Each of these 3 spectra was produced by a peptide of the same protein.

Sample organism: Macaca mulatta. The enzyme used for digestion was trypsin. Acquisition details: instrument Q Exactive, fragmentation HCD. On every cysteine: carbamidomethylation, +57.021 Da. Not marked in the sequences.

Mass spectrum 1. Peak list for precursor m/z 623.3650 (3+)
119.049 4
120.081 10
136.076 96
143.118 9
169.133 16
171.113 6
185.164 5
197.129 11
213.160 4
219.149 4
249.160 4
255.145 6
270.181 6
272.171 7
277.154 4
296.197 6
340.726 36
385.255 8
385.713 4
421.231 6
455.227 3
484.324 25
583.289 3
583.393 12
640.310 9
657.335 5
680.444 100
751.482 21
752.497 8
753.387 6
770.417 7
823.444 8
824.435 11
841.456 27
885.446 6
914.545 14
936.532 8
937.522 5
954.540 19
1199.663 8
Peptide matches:
* QPFVQGLALYAPVVLPR (near certain, 99%)
Peaks accounted for:
119.049 4 unknown
120.081 10 F immonium
136.076 96 Y immonium
143.118 9 internal GL-28
169.133 16 internal PV-28
171.113 6 internal GL
185.164 5 internal VL-28
197.129 11 internal PV
213.160 4 internal VL
219.149 4 unknown
249.160 4 internal LY-28
255.145 6 y(2)-17
270.181 6 unknown
272.171 7 y(2)
277.154 4 internal LY
296.197 6 internal PVV
340.726 36 y(6)^2
385.255 8 y(3)
385.713 4 unknown
421.231 6 unknown
455.227 3 b(4)-17
484.324 25 y(4)
583.289 3 b(5)-17
583.393 12 y(5)
640.310 9 b(6)-17
657.335 5 b(6)
680.444 100 y(6)
751.482 21 y(7)
752.497 8 unknown
753.387 6 b(7)-17
770.417 7 b(7)
823.444 8 b(8)-18
824.435 11 b(8)-17
841.456 27 b(8)
885.446 6 unknown
914.545 14 y(8)
936.532 8 b(9)-18
937.522 5 b(9)-17
954.540 19 b(9)
1199.663 8 unknown

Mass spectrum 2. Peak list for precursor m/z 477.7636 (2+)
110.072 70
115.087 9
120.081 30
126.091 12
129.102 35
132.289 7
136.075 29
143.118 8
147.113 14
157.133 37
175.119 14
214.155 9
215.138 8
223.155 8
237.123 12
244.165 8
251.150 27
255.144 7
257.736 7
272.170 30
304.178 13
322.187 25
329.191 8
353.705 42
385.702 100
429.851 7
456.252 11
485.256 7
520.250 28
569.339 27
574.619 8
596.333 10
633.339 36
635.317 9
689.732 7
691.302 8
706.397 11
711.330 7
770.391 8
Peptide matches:
* AIHLTM[Oxidation]PR (near certain, 98%)
Peaks accounted for:
110.072 70 H immonium
115.087 9 unknown
120.081 30 unknown
126.091 12 unknown
129.102 35 unknown
132.289 7 unknown
136.075 29 unknown
143.118 8 unknown
147.113 14 unknown
157.133 37 a(2)
175.119 14 y(1)
214.155 9 unknown
215.138 8 internal LT
223.155 8 internal IH-28
237.123 12 unknown
244.165 8 unknown
251.150 27 internal IH
255.144 7 y(2)-17
257.736 7 unknown
272.170 30 y(2)
304.178 13 b(3)-18
322.187 25 b(3)
329.191 8 unknown
353.705 42 y(6)-64^2
385.702 100 y(6)^2
429.851 7 unknown
456.252 11 unknown
485.256 7 unknown
520.250 28 y(4)
569.339 27 y(5)-64
574.619 8 unknown
596.333 10 unknown
633.339 36 y(5)
635.317 9 unknown
689.732 7 unknown
691.302 8 unknown
706.397 11 y(6)-64
711.330 7 unknown
770.391 8 y(6)

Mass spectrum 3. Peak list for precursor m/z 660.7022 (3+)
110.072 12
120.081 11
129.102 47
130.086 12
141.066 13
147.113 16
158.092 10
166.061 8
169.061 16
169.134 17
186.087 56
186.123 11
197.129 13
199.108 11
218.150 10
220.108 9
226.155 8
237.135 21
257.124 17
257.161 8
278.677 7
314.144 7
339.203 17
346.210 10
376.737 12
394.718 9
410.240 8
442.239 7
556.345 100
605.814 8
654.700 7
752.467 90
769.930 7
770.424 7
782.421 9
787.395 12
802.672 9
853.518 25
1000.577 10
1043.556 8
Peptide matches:
* ANAGKPKDPTFTPVPIQAK (near certain, 99%)
Peaks accounted for:
110.072 12 unknown
120.081 11 F immonium
129.102 47 y(1)-18
130.086 12 y(1)-17
141.066 13 unknown
147.113 16 y(1)
158.092 10 a(2)
166.061 8 unknown
169.061 16 b(2)-17
169.134 17 internal PV-28
186.087 56 b(2)
186.123 11 internal GK
197.129 13 internal PV
199.108 11 internal PT
218.150 10 y(2)
220.108 9 unknown
226.155 8 internal KP
237.135 21 unknown
257.124 17 b(3)
257.161 8 internal AGK
278.677 7 y(5)^2
314.144 7 b(4)
339.203 17 internal PIQ
346.210 10 y(3)
376.737 12 y(7)^2
394.718 9 unknown
410.240 8 internal PIQA
442.239 7 b(5)
556.345 100 y(5)
605.814 8 b(12)-18^2
654.700 7 prec-18^3
752.467 90 y(7)
769.930 7 y(14)^2
770.424 7 unknown
782.421 9 b(8)
787.395 12 unknown
802.672 9 unknown
853.518 25 y(8)
1000.577 10 y(9)
1043.556 8 unknown

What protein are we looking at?
Angiotensinogen (AGT, G7MFR4).

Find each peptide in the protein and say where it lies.
ANAGKPKDPTFTPVPIQAK (57-75), QPFVQGLALYAPVVLPR (221-237), AIHLTMPR (376-383).

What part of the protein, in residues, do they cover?
44 out of 485 residues (9%).